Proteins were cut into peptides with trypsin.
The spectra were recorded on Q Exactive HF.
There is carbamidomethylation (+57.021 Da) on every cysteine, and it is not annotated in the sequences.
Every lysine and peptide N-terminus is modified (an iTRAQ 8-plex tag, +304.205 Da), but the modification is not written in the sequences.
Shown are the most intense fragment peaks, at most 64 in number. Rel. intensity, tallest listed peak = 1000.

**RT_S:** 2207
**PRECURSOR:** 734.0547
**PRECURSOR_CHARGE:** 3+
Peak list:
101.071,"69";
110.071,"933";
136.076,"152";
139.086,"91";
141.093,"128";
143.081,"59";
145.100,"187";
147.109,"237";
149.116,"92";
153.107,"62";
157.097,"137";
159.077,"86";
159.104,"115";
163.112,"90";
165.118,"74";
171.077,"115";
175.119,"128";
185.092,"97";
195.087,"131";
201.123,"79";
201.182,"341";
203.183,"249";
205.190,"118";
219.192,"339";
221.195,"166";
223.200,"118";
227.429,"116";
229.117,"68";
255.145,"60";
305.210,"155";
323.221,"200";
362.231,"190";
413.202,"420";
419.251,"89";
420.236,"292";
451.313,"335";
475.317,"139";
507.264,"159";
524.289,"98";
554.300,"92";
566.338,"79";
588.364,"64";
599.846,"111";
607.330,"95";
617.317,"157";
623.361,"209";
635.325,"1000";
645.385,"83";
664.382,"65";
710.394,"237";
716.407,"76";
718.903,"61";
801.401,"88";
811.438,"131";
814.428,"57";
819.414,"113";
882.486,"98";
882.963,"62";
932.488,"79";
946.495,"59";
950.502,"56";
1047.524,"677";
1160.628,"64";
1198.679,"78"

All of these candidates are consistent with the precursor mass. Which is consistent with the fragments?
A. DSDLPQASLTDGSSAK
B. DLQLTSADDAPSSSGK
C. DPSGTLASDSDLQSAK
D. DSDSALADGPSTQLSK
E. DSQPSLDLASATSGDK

The answer is DSQPSLDLASATSGDK, option E. Match counts for b and y ions: 3 for A, 2 for B, 2 for C, 3 for D and 12 for E.

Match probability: 0.99
Identified fragments:
451.313,y1+
566.338,y2+
623.361,y3+
710.394,y4+
811.438,y5+
882.486,y6+
420.236,b1+
507.264,b2+
635.325,b3+
819.414,b5+
932.488,b6+
1047.524,b7+
617.317,b3-H2O+
801.401,b5-H2O+
607.330,a3+
413.202,int PSLD
101.071,immonium Q
305.210,tag ion